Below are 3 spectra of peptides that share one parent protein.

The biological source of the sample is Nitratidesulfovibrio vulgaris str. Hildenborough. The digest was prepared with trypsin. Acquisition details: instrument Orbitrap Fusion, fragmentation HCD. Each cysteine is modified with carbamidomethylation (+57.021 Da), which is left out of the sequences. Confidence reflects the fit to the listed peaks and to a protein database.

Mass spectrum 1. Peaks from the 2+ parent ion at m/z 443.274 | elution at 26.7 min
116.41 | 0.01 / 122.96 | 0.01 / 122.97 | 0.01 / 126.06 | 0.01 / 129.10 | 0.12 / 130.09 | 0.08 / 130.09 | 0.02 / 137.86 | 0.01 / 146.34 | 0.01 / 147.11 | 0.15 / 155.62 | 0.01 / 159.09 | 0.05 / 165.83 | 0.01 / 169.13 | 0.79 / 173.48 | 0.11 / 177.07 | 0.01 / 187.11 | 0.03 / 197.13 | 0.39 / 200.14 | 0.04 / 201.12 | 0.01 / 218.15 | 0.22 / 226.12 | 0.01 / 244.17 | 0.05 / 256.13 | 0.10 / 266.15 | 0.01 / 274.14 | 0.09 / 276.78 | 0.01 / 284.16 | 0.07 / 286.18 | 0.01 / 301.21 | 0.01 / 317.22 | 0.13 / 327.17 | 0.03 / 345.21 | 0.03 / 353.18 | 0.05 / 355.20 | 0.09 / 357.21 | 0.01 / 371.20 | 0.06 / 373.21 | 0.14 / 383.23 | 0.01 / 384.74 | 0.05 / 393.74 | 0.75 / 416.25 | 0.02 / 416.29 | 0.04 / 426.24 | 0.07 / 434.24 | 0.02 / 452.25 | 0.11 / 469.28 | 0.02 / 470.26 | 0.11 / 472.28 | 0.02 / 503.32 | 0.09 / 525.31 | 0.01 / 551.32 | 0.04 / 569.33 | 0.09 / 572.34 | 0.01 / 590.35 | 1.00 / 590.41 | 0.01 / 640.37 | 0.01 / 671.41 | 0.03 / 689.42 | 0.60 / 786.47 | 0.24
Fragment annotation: [(147.11, "y1"), (218.15, "y2"), (317.22, "y3"), (416.29, "y4"), (503.32, "y5"), (590.35, "y6"), (689.42, "y7"), (345.21, "y7++"), (786.47, "y8"), (393.74, "y8++"), (197.13, "b2"), (383.23, "b4"), (470.26, "b5"), (569.33, "b6"), (129.10, "y1-H2O"), (130.09, "y1-NH3"), (200.14, "y2-H2O"), (201.12, "y2-NH3"), (572.34, "y6-H2O"), (671.41, "y7-H2O"), (384.74, "y8-H2O++"), (452.25, "b5-H2O"), (551.32, "b6-H2O"), (169.13, "a2"), (187.11, "internal VS"), (256.13, "internal VSS-H2O"), (266.15, "internal PVS-H2O"), (274.14, "internal VSS"), (284.16, "internal PVS"), (286.18, "internal SVV"), (357.21, "internal SVVA"), (371.20, "internal PVSS"), (373.21, "internal VSSV")]
Proposed sequence: VPVSSVVAK
Probability correct: 0.99

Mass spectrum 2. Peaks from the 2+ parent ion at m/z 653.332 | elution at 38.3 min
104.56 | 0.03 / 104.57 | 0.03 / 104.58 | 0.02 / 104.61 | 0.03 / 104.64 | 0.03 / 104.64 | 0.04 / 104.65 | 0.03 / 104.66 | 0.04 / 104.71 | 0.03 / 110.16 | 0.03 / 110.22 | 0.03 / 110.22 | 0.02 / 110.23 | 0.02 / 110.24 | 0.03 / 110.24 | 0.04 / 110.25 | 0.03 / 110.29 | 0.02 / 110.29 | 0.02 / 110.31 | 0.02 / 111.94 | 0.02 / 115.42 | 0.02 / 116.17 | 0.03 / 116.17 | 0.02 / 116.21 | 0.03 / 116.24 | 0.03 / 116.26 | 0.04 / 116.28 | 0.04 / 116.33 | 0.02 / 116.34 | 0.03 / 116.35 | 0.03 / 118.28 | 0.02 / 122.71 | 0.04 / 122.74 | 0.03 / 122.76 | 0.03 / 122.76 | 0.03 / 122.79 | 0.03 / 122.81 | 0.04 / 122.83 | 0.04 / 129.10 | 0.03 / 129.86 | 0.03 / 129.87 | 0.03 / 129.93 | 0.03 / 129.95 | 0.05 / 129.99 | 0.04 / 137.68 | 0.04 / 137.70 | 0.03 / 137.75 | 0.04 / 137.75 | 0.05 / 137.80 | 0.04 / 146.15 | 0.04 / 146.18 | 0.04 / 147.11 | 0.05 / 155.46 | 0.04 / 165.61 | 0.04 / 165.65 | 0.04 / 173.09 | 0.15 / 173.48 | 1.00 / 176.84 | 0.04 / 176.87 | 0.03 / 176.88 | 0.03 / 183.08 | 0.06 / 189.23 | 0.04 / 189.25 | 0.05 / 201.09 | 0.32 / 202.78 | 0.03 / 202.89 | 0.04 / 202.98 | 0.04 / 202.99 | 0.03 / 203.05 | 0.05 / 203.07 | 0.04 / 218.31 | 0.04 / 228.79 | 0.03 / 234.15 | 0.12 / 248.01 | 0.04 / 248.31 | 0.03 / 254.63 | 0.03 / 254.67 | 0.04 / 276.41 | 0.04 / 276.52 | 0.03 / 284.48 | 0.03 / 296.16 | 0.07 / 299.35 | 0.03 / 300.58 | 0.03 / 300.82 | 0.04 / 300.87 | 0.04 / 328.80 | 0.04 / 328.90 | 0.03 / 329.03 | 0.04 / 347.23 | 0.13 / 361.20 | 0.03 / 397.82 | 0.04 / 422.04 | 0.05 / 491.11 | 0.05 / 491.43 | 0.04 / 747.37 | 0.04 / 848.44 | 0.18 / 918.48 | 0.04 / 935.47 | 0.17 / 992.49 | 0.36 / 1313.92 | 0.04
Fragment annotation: [(147.11, "y1"), (234.15, "y2"), (347.23, "y3"), (848.44, "y8"), (935.47, "y9"), (992.49, "y10"), (201.09, "b2"), (129.10, "y1-H2O"), (183.08, "b2-H2O"), (296.16, "b3-H2O"), (173.09, "a2")]
Proposed sequence: EALGSGEDSIISK
Probability correct: 0.99

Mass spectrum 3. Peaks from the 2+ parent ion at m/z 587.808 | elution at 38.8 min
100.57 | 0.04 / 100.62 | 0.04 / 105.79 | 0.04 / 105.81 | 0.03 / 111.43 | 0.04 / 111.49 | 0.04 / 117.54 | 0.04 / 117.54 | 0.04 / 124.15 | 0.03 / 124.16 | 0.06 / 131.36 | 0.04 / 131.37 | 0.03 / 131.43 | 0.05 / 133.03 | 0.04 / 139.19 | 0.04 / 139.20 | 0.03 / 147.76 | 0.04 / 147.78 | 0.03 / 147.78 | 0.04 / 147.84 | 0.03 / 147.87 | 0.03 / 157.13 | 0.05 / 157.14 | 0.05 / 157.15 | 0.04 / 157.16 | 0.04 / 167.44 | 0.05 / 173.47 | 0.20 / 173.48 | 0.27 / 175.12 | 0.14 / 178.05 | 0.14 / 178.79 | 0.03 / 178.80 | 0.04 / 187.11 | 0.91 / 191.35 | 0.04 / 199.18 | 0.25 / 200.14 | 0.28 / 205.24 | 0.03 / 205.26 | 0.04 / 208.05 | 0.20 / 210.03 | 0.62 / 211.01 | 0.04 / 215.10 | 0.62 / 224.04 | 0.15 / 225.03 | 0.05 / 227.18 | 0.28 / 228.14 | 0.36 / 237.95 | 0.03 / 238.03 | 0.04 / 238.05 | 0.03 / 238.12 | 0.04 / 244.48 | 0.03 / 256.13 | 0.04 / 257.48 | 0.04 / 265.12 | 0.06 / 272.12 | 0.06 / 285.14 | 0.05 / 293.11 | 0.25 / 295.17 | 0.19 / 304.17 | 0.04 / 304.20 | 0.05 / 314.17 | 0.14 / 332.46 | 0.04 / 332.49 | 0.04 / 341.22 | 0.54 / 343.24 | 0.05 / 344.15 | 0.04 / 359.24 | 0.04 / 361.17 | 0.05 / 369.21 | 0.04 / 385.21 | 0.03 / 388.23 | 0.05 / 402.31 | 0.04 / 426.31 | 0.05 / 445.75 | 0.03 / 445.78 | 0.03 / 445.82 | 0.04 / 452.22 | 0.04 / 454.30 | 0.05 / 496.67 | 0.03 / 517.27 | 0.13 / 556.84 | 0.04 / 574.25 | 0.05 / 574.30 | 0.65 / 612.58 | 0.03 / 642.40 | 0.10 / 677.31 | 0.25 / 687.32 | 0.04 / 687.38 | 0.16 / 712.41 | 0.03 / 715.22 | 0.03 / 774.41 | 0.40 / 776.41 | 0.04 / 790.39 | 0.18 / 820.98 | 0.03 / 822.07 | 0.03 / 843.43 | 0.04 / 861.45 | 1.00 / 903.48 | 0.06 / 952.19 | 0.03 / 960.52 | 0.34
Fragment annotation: [(175.12, "y1"), (388.23, "y3"), (517.27, "y4"), (574.30, "y5"), (687.38, "y6"), (774.41, "y7"), (861.45, "y8"), (960.52, "y9"), (215.10, "b2"), (314.17, "b3"), (843.43, "y8-H2O"), (187.11, "a2")]
Proposed sequence: DVVSSIGEVNR
Probability correct: 0.99

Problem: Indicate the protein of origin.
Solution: Methyl-accepting chemotaxis protein, putative (DVU_2309, Q729P1).

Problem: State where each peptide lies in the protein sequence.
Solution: EALGSGEDSIISK (152-164), VPVSSVVAK (172-180), DVVSSIGEVNR (494-504).

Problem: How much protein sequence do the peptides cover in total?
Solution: 5% of the protein: 33 of 695 residues.